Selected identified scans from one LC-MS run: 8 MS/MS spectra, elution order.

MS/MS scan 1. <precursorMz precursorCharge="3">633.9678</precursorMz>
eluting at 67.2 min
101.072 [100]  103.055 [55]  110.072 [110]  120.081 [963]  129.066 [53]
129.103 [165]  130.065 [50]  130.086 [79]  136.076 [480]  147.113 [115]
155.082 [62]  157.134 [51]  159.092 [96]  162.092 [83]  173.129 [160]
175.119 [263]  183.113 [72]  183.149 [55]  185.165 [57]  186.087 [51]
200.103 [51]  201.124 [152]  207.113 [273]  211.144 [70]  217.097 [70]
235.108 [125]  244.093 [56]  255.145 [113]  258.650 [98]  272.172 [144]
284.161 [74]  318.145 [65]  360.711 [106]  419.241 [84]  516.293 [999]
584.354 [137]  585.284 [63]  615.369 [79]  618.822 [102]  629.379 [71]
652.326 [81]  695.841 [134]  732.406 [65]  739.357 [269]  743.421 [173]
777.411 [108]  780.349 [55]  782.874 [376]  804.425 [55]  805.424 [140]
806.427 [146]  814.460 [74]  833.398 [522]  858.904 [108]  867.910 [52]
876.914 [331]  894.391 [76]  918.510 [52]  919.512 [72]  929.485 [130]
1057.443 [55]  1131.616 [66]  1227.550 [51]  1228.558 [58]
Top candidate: FSTSSSSFAYDREFLR (99%)
Elemental formula: C85H122N22O28; Explained intensity: 44%; Bonds covered: 8 of 15; Protein: CKLF-like MARVEL transmembrane domain-containing protein 8 (CMTM8, Q8IZV2); Organism: Homo sapiens
Fragment assignments:
immonium F: 120.081
immonium Y: 136.076
y1+: 175.119
a2+: 207.113
b2-H2O+: 217.097
b2+: 235.108
b3-H2O+: 318.145
y5++: 360.711
y10++: 652.326
y11++: 695.841
y12++: 739.357
y13++: 782.874
y14++: 833.398
y15-H2O++: 867.910
y15++: 876.914

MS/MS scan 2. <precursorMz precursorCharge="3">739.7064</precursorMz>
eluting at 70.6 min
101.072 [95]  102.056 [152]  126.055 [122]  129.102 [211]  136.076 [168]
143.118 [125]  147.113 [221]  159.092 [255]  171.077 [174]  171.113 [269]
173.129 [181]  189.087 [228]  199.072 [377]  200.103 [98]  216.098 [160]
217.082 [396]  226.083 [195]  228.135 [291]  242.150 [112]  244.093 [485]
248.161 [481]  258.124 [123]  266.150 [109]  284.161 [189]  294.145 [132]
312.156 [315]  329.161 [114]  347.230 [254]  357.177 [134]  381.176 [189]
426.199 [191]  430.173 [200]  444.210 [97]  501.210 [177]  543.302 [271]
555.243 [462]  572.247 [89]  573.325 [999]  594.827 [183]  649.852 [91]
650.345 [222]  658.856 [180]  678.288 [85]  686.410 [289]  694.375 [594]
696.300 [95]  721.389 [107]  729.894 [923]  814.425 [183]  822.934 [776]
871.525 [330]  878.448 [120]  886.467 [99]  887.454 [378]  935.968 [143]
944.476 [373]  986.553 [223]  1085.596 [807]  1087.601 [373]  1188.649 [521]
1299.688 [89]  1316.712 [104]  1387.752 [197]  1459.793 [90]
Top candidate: Q[Deamidated]SINEWAAQTTDGKLPEVTK (99%)
Elemental formula: C96H153N25O35; Explained intensity: 79%; Bonds covered: 16 of 19; Protein: Serpin H1 (SERPINH1, P50454); Organism: Homo sapiens
Fragment assignments:
immonium Q: 101.072
a1+: 102.056
y1-H2O+: 129.102
y1+: 147.113
immonium W: 159.092
a2+: 189.087
b2-H2O+: 199.072
internal AQ: 200.103
internal NE-CO: 216.098
b2+: 217.082
internal NE-H2O: 226.083
internal IN: 228.135
internal NE: 244.093
y2+: 248.161
internal WA: 258.124
b3-H2O+: 312.156
internal WAA: 329.161
y3+: 347.230
internal INE: 357.177
b4-H2O+: 426.199
internal NEW: 430.173
b4+: 444.210
internal NEWA: 501.210
b5-H2O+: 555.243
y5+: 573.325
y11++: 594.827
y12-H2O++: 649.852
y12-NH3++: 650.345
y12++: 658.856
y6+: 686.410
y13++: 694.375
y14++: 729.894
y15-NH3++: 814.425
y15++: 822.934
y8+: 871.525
y16-H2O++: 878.448
y16++: 887.454
y17-NH3++: 935.968
y17++: 944.476
y9+: 986.553
y10+: 1087.601
y11+: 1188.649
y12-NH3+: 1299.688
y12+: 1316.712
y13+: 1387.752

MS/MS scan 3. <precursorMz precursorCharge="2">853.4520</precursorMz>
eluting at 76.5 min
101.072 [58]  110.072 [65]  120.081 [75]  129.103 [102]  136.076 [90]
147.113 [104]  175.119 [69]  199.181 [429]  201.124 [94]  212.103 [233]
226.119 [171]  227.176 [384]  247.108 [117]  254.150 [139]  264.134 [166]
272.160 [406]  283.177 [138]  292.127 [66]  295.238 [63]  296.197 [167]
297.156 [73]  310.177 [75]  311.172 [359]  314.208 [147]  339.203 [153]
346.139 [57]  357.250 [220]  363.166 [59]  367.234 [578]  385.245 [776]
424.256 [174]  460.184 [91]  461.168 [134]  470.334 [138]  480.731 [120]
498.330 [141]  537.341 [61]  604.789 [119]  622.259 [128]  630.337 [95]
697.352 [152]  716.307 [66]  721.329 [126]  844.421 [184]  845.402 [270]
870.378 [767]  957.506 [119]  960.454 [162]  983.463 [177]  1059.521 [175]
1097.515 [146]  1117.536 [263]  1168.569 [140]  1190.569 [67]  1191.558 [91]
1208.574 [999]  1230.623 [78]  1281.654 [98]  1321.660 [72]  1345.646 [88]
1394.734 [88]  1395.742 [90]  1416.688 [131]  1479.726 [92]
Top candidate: IISALPQLPGHTNDVM (90%)
Elemental formula: C75H124N20O23S; Explained intensity: 61%; Bonds covered: 7 of 15; Protein: Sec1 family domain-containing protein 2 (SCFD2, Q8WU76); Organism: Homo sapiens
Fragment assignments:
immonium Q: 101.072
immonium H: 110.072
a2+: 199.181
internal IS: 201.124
internal PQ: 226.119
b2+: 227.176
internal ISA-H2O: 254.150
internal ISA: 272.160
b3-H2O+: 296.197
b3+: 314.208
internal LPQ: 339.203
a4+: 357.250
b4-H2O+: 367.234
b4+: 385.245
y4-H2O+: 460.184
y4-NH3+: 461.168
a5+: 470.334
b5+: 498.330
y11++: 604.789
internal PGHTND: 622.259
internal PQLPGH: 630.337
y6+: 716.307
y8+: 870.378
y9+: 983.463
y11-H2O+: 1190.569
y11-NH3+: 1191.558
y11+: 1208.574
y12+: 1321.660
y14+: 1479.726
Another precursor seems to contribute: QYADIC[Carbamidomethyl]LFSTAQYK, charge 2, m/z 854.41; its peaks: y1+ 147.113, b2+ 292.127, y2+ 310.177, b3+ 363.166, y6+ 697.352, y7+ 844.421, y8+ 957.506, y9+ 1117.536, y10+ 1230.623, y11+ 1345.646, y12+ 1416.688

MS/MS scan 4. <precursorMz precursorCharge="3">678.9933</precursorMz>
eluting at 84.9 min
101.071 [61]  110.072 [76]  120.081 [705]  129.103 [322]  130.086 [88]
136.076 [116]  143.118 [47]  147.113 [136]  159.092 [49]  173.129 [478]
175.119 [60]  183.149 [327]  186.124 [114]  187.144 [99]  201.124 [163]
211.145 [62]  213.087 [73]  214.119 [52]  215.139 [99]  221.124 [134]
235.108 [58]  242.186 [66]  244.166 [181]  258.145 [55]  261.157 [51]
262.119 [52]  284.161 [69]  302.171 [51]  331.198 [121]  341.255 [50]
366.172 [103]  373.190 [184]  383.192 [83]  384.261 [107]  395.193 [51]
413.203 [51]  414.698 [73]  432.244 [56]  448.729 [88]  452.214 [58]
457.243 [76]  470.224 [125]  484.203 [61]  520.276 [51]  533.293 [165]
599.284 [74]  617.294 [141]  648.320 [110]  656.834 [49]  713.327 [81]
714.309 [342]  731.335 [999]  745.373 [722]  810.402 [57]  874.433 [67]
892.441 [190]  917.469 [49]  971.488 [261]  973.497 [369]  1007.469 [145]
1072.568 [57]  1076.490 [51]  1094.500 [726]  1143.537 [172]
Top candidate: PN[Deamidated]GLSFNPISDFPDTTSPK (99%)
Elemental formula: C91H135N21O32; Explained intensity: 74%; Bonds covered: 15 of 18; Protein: Kininogen-1 (KNG1, P01042); Organism: Homo sapiens
Fragment assignments:
immonium F: 120.081
y1-H2O+: 129.103
y1-NH3+: 130.086
y1+: 147.113
internal LS-CO: 173.129
internal PI-CO: 183.149
internal LS: 201.124
internal PI: 211.145
b2+: 213.087
internal SF: 235.108
y2+: 244.166
y5-H2O++: 258.145
internal FN: 262.119
y3+: 331.198
y7++: 373.190
b4+: 383.192
internal PISD: 413.203
y4+: 432.244
b5-H2O+: 452.214
b5+: 470.224
y5+: 533.293
b6-H2O+: 599.284
b6+: 617.294
y6+: 648.320
b7-H2O+: 713.327
b7-NH3+: 714.309
b7+: 731.335
y7+: 745.373
y8-H2O+: 874.433
y8+: 892.441
y9+: 1007.469
y10-H2O+: 1076.490
y10+: 1094.500
b11+: 1143.537

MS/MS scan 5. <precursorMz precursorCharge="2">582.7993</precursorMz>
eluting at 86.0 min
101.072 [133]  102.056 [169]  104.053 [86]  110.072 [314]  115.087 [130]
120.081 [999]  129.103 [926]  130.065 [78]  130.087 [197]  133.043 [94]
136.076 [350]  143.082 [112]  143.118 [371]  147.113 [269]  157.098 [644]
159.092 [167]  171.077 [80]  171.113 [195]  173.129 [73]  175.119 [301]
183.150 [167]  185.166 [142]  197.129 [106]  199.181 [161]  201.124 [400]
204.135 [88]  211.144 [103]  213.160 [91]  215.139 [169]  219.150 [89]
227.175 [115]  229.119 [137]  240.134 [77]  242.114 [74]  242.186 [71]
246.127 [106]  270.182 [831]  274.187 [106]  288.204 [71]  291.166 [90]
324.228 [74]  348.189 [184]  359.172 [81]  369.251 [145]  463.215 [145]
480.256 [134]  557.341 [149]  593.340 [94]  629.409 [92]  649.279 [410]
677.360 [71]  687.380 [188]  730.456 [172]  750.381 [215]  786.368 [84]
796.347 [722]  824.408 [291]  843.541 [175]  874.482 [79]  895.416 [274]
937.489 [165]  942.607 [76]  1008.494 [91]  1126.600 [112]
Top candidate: [Carbamyl]-ILVFGEDGSGK (99%)
Elemental formula: C51H81N13O18; Explained intensity: 49%; Bonds covered: 9 of 10; Protein: Cytoplasmic dynein 1 light intermediate chain 2 (DYNC1LI2, O43237); Organism: Homo sapiens
Fragment assignments:
immonium E: 102.056
immonium F: 120.081
a1+: 129.103
y1-NH3+: 130.087
y1+: 147.113
b1+: 157.098
internal LV-CO: 185.166
y2+: 204.135
internal LV: 213.160
a2+: 242.186
b2+: 270.182
y3+: 291.166
y4+: 348.189
b3+: 369.251
y5+: 463.215
y7+: 649.279
y8+: 796.347
y9+: 895.416
y10+: 1008.494

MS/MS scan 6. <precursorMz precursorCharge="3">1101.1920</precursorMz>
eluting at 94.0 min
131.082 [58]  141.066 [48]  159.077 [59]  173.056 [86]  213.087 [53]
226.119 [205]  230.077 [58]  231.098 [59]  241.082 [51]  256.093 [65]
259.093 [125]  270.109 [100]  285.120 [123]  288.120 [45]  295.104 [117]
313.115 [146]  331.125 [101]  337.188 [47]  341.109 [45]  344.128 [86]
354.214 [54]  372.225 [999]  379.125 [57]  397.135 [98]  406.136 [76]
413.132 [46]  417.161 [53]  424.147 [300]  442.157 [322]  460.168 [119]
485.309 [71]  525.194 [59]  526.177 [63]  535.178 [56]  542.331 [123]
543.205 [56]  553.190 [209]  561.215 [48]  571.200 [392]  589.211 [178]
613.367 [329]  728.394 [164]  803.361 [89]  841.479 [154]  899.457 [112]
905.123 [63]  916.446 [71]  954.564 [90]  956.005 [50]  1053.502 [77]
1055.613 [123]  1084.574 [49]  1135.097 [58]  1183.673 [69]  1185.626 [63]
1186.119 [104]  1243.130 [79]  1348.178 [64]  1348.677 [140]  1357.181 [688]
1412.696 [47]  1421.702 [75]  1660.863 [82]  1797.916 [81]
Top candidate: GN[Deamidated]GTEEPMDTTSAVIHSENFQTLLDAGLPQK (99%)
Elemental formula: C140H221N37O53S; Explained intensity: 78%; Bonds covered: 21 of 30; Protein: Heterogeneous nuclear ribonucleoprotein Q (SYNCRIP, O60506); Organism: Homo sapiens
Fragment assignments:
internal GT-CO: 131.082
internal GT-H2O: 141.066
internal GT: 159.077
b2+: 173.056
internal TE-H2O: 213.087
internal PQ: 226.119
b3+: 230.077
internal TE: 231.098
internal EE-H2O: 241.082
internal EE: 259.093
internal GTE-H2O: 270.109
internal GTE: 288.120
b4-H2O+: 313.115
b4+: 331.125
internal PMD: 344.128
y3-H2O+: 354.214
y3+: 372.225
internal GTEE: 417.161
b5-H2O+: 442.157
b5+: 460.168
y4+: 485.309
y5+: 542.331
a6+: 561.215
b6-H2O+: 571.200
b6+: 589.211
y6+: 613.367
y7+: 728.394
y8+: 841.479
y16++: 899.457
y9+: 954.564
y17++: 956.005
y10+: 1055.613
y20++: 1084.574
y21++: 1135.097
y11+: 1183.673
y22++: 1185.626
y22++ isotope: 1186.119
y23++: 1243.130
y25-H2O++: 1348.178
y25-NH3++: 1348.677
y25++: 1357.181
y26-H2O++: 1412.696
y26++: 1421.702
y15+: 1660.863
y16+: 1797.916

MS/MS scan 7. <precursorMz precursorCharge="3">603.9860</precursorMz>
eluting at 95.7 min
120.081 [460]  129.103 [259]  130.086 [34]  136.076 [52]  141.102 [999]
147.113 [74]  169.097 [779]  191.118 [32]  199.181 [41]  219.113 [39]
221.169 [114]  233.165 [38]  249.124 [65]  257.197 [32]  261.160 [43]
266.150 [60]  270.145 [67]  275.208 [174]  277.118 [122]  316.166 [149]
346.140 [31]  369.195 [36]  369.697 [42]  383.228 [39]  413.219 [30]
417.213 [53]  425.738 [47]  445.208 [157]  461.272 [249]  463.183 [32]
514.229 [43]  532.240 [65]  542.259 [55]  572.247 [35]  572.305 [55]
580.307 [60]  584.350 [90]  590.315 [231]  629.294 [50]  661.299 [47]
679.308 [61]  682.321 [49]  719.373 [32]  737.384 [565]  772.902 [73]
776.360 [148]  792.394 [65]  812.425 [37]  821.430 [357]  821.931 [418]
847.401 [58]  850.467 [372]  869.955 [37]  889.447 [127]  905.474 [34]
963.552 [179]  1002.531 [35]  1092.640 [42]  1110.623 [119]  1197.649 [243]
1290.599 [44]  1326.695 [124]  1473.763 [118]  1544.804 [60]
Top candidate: APPAFESFLLFEGEKK (99%)
Elemental formula: C87H128N18O24; Explained intensity: 87%; Bonds covered: 14 of 15; Protein: DNA-directed RNA polymerase II subunit RPB11-a (POLR2J, P52435); Organism: Homo sapiens
Fragment assignments:
immonium F: 120.081
y1-H2O+: 129.103
y1-NH3+: 130.086
a2+: 141.102
y1+: 147.113
b2+: 169.097
internal AF-CO: 191.118
internal AF: 219.113
internal FL-CO: 233.165
internal FE-CO: 249.124
y2-H2O+: 257.197
internal FL: 261.160
b3+: 266.150
y2+: 275.208
internal FE: 277.118
internal PAF: 316.166
y6++: 369.195
internal PPAF: 413.219
y7++: 425.738
internal PAFE: 445.208
y4+: 461.272
internal FEGE: 463.183
internal PAFES: 532.240
internal PPAFE: 542.259
y5-H2O+: 572.305
y15+++: 580.307
y5+: 590.315
internal PPAFES: 629.294
internal PAFESF: 679.308
b7-H2O+: 682.321
y6-H2O+: 719.373
y6+: 737.384
y13++: 772.902
y14-H2O++: 812.425
y14++: 821.430
y14++ isotope: 821.931
b8+: 847.401
y7+: 850.467
y15++: 869.955
prec++: 905.474
y8+: 963.552
y9+: 1110.623
y10+: 1197.649
y11+: 1326.695
y12+: 1473.763
y13+: 1544.804

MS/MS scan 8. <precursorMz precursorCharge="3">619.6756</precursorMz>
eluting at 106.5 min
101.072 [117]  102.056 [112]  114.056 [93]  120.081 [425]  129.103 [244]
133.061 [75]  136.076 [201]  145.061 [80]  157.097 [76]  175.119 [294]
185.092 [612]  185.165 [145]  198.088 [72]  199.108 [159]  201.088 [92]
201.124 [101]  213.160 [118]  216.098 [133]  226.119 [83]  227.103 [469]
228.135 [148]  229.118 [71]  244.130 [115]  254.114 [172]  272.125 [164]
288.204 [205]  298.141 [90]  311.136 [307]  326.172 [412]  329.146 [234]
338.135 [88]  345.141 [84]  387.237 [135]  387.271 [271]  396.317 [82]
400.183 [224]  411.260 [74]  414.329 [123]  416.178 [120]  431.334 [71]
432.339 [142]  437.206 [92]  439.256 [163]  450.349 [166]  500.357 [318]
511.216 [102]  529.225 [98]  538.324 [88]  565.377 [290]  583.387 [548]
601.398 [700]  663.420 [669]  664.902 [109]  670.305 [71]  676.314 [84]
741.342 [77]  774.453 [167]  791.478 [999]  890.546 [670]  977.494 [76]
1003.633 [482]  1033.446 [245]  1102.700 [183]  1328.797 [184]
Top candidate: [Carbamyl]-AASGAEPQVLVQYLVLR (90%)
Elemental formula: C83H137N23O25; Explained intensity: 37%; Bonds covered: 9 of 16; Protein: Putative peptidyl-tRNA hydrolase PTRHD1 (PTRHD1, Q6GMV3); Organism: Homo sapiens
Fragment assignments:
immonium Q: 101.072
immonium E: 102.056
immonium Y: 136.076
y1+: 175.119
internal ASG-H2O: 198.088
internal ASG: 216.098
y2+: 288.204
internal AEP: 298.141
internal SGAE: 345.141
y3+: 387.271
y4+: 500.357
y5+: 663.420
y6-NH3+: 774.453
y6+: 791.478
y7+: 890.546
y8+: 1003.633
y9+: 1102.700

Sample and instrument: The sample is from Homo sapiens. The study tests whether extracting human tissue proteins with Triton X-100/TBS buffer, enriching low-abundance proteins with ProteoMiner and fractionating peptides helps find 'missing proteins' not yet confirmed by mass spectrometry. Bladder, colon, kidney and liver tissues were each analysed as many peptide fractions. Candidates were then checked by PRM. Experimental condition: material: bladder tissue; method: LC-MS/MS, Q Exactive HF. Tandem mass spectra were obtained by HCD.